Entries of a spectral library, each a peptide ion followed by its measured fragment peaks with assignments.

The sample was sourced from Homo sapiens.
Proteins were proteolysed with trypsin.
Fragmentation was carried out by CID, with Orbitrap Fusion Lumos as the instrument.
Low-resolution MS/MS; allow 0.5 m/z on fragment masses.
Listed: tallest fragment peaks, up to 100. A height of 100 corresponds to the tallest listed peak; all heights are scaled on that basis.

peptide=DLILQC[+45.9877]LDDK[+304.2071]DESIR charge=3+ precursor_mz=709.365
201.2		2 [a2]
229.1		8 [b2]
297.2		3
342.2		20 [b3]
355.3		2
375.3		13 [y3]
451.3		16
452.3		12
455.3		10 [b4]
504.3		6 [y4]
505.4		2 [y4 isotope]
516.3		2
517.4		2
518.3		2
526.4		4
547.3		2
548.4		2
550.3		2
558.1		2
559.8		2
566.4		2
580.3		3
581.8		2
583.8		22 [y7++]
595.7		12 [y12+++]
596.4		4
602.3		2
604.1		2
610.3		2
617.4		2
619.3		9 [y5]
620.4		2 [y5 isotope]
624.1		3
627.4		2
630.8		3
632.6		4
633.4		23
634.3		2
637.4		2
641.4		26 [y8++]
645.3		2
646.4		2
650.6		4
652.2		2
659.6		5
660.4		2
663.2		2
664.4		2
665.3		4
667.9		18
669.2		2
671.1		4
673.4		7
674.4		4
675.4		2
676.4		3
678.4		2
681.4		5
685.9		2
687.6		3
688.8		3
691.4		32
692.4		8
693.8		2
695.4		2
697.8		23 [y9++]
700.2		5
700.9		3
725.5		2
732.4		2 [b6]
745.4		3
746.4		3
754.4		6 [b10++]
762.5		3
763.6		2
772.5		56 [y10++]
776.4		2
802.7		2
812.1		6
827.9		21 [y11-NH3++ or y11-H2O++]
829.0		3
836.5		55 [y11++]
837.7		6
838.6		5
845.4		8 [b7]
846.5		2 [b7 isotope]
867.7		2
875.3		2
876.5		17 [b12++]
877.4		2
888.5		3
893.0		100 [y12++]
894.2		3
911.4		2
920.1		6 [b13++]
949.6		18 [y13++]
950.4		2
960.4		3 [b8]
967.7		5
976.5		3 [b14++]
Reliability: 99%

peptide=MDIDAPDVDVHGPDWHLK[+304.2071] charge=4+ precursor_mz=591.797
201.2		3
219.2		2
247.1		13 [b2]
324.1		1
332.2		2 [a3]
360.2		6 [b3]
415.2		2
427.1		1
432.1		2
433.2		3
435.9		1
444.4		26 [y4++]
445.2		1
451.3		5 [y1]
457.2		2 [b4-H2O]
465.0		8
475.2		5 [b4]
476.2		1 [b4 isotope]
518.3		2 [a5]
526.0		2
528.1		2
529.3		1
530.4		9 [y11-H2O+++]
536.5		10 [b10++ or y11+++]
537.5		2
546.2		7 [b5]
547.2		2 [b5 isotope]
548.3		1
550.2		2
564.4		4 [y2]
574.3		2
575.3		2
578.9		6 [y7++]
580.0		4
582.9		3
601.2		2
607.1		44 [y13+++]
607.8		13
628.3		1
631.0		36 [y14+++]
639.0		3
647.4		3 [y8++]
662.6		2
663.4		2
664.1		1
669.3		91 [y15+++]
697.1		2
701.0		4
707.0		100 [y16+++]
730.5		1
731.6		1
739.2		6
739.8		7
740.6		1
745.2		41 [y17+++]
745.9		14 [y10-NH3++ or y10-H2O++]
758.3		1
766.9		1
910.4		2
932.3		3
933.5		2
972.4		1 [b9]
1003.3		1
Reliability: 99%